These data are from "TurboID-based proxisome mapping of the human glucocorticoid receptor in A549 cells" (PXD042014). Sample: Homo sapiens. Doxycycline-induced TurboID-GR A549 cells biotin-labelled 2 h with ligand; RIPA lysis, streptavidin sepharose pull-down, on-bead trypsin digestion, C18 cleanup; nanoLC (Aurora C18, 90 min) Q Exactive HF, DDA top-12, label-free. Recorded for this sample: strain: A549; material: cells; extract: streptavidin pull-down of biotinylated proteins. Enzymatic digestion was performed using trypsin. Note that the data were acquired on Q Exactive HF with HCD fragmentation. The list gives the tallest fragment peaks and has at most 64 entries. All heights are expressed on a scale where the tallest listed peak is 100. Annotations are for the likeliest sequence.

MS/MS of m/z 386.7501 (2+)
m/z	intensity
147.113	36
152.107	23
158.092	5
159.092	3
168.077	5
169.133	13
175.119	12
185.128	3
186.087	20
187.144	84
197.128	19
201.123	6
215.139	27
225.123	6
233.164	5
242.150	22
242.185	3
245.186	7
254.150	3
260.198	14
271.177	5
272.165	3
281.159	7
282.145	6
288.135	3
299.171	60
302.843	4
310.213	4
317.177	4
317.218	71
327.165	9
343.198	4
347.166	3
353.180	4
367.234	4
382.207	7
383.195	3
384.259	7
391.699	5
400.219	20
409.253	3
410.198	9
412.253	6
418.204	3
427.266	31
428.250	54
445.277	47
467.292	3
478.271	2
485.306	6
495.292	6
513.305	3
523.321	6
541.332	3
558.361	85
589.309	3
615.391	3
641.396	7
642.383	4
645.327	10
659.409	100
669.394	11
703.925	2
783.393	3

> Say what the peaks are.
147.113 [y1], 260.198 [y2], 317.218 [y3], 445.277 [y4], 558.361 [y5], 659.409 [y6], 215.139 [b2], 513.305 [b5], 242.185 [y2-H2O], 427.266 [y4-H2O], 428.250 [y4-NH3], 541.332 [y5-NH3], 641.396 [y6-H2O], 642.383 [y6-NH3], 197.128 [b2-H2O], 310.213 [b3-H2O], 495.292 [b5-H2O], 187.144 [a2], 485.306 [a5], 158.092 [int(QG-CO)], 186.087 [int(QG)], 242.150 [int(IQ)], 299.171 [int(IQG)], 343.198 [int(TIQ)], 400.219 [int(TIQG)], 412.253 [int(IQGL)]

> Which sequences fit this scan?
LTIQGLK
P(correct): 0.98

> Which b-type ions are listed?
b2 and b5.